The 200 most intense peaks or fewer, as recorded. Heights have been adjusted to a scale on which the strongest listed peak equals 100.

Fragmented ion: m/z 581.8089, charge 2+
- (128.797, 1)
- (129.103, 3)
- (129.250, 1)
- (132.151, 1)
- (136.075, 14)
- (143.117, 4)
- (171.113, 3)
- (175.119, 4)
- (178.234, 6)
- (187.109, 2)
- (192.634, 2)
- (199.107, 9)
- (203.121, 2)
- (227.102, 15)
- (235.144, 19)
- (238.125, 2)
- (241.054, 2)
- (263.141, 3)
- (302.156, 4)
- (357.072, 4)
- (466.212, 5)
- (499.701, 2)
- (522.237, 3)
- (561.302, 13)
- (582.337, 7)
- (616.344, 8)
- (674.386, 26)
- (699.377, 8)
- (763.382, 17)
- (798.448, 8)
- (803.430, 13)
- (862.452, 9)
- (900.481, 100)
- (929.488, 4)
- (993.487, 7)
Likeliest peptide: VYPELGEISR (99%)
Monoisotopic mass: 1161.6030 Da
Precursor mass error: +0.2 ppm
Bond coverage: 5 of 9
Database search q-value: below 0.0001
Order not shown by the fragments: V1-Y2, G6-S9
Peak assignments:
136.075	immonium Y
143.117	int LG-28
171.113	int LG
175.119	y1
199.107	int PE-28
227.102	int PE
235.144	a2
263.141	b2
561.302	y5
674.386	y6
803.430	y7
900.481	y8

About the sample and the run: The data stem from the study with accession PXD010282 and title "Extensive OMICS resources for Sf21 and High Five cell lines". Organisms in this study: Spodoptera frugiperda and Trichoplusia ni. The sample: strain: High Five; material: cells; extract: tryptic peptides, high pH reversed-phase prefractionated; method: MaxQuant Andromeda peak list, HCD FTMS. Proteins were proteolysed with trypsin. Processing: isotope clusters collapsed and converted to charge 1; other peaks left as measured.